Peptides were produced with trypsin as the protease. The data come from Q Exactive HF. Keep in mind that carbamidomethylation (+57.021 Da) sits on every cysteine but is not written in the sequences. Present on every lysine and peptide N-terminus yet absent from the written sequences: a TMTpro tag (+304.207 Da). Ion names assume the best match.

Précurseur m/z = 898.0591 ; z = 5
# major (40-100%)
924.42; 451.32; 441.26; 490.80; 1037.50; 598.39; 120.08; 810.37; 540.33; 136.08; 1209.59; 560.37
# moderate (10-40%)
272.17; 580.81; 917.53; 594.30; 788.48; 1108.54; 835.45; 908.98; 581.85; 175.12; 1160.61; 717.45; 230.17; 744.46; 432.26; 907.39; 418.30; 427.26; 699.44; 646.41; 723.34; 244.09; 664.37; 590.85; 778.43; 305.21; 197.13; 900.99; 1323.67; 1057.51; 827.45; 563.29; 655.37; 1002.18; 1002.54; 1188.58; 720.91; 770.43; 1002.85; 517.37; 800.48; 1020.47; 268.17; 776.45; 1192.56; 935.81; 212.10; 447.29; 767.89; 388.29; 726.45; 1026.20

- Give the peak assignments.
  175.12 y1; 594.30 y5; 723.34 y6; 810.37 y7; 924.42 y8; 1037.50 y9; 1108.54 y10; 1209.59 y11; 447.29 b2; 560.37 b3; 744.46 b5; 441.26 b6²⁺; 490.80 b7²⁺; 540.33 b8²⁺; 590.85 b9²⁺; 664.37 b10²⁺; 720.91 b11²⁺; 778.43 b12²⁺; 835.45 b13²⁺; 908.98 b14²⁺; 907.39 y8-NH3; 1020.47 y9-NH3; 1192.56 y11-NH3; 726.45 b5-H2O; 432.26 b6-H2O²⁺; 581.85 b9-H2O²⁺; 655.37 b10-H2O²⁺; 563.29 int. PTNLH; 120.08 imm F; 305.21 intact tag

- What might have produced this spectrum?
  AALPSHVVTM[+15.9949]LDNFPTNLHPMSQLSAAITALNSESNFAR
Conf.: good

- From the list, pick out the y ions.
  y1, y5, y6, y7, y8, y9, y10 and y11.

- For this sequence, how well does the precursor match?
  Theoretical m/z = 898.0622, thus error = -3.4 ppm.

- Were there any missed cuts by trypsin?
  No.

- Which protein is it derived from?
  Citrate synthase, mitochondrial (Cs, Q9CZU6), residues 145 to 183.